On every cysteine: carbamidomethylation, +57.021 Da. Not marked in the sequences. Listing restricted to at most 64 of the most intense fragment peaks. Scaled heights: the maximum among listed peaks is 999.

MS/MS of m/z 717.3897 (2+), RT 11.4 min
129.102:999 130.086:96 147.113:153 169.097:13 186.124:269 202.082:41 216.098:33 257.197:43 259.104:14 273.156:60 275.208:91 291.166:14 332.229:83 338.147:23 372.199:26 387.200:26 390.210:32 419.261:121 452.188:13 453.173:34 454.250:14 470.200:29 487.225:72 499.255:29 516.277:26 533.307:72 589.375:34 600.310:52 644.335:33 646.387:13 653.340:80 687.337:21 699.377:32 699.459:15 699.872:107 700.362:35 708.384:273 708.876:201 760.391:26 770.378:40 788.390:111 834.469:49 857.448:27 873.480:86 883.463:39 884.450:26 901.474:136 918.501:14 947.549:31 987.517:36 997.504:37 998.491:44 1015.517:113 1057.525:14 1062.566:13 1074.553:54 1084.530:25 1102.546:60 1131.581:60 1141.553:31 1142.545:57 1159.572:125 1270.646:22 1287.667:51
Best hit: QSRDISTLNSGKK
Posterior probability: 99%
Modified residues: none
Formula: C58H104N20O22
Calculated mass: 1432.7634 Da
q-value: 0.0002
From protein: Dolichyl-diphosphooligosaccharide--protein glycosyltransferase subunit 1 (Rpn1, Q91YQ5)
Protein's organism: Mus musculus
Precursor neutral mass: 1432.765 Da
Fragment assignments:
129.102 999 y1-H2O+
130.086 96 y1-NH3+
147.113 153 y1+
169.097 13 ?
186.124 269 int GK
202.082 41 int NS
216.098 33 b2+
257.197 43 y2-H2O+
259.104 14 int NSG
273.156 60 int SGK
275.208 91 y2+
291.166 14 ?
332.229 83 y3+
338.147 23 ?
372.199 26 b3+
387.200 26 int NSGK
390.210 32 ?
419.261 121 y4+
452.188 13 ?
453.173 34 ?
454.250 14 ?
470.200 29 b4-NH3+
487.225 72 b4+
499.255 29 b9-H2O++
516.277 26 y5-NH3+
533.307 72 y5+
589.375 34 ?
600.310 52 b5+
644.335 33 b12++
646.387 13 y6+
653.340 80 ?
687.337 21 b6+
699.377 32 ?
699.459 15 ?
699.872 107 ?
700.362 35 ?
708.384 273 parent-H2O++
708.876 201 parent-NH3++
760.391 26 a7+
770.378 40 b7-H2O+
788.390 111 b7+
834.469 49 y8+
857.448 27 ?
873.480 86 a8+
883.463 39 b8-H2O+
884.450 26 b8-NH3+
901.474 136 b8+
918.501 14 ?
947.549 31 y9+
987.517 36 a9+
997.504 37 b9-H2O+
998.491 44 b9-NH3+
1015.517 113 b9+
1057.525 14 ?
1062.566 13 ?
1074.553 54 a10+
1084.530 25 b10-H2O+
1102.546 60 b10+
1131.581 60 a11+
1141.553 31 b11-H2O+
1142.545 57 b11-NH3+
1159.572 125 b11+
1270.646 22 b12-NH3+
1287.667 51 b12+

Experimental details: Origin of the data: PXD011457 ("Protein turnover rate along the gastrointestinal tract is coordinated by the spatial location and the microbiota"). Species of origin: Mus musculus. Sample conditions: fraction: SAX fraction pH 11. The proteins were cleaved with trypsin. Ions fragmented via HCD.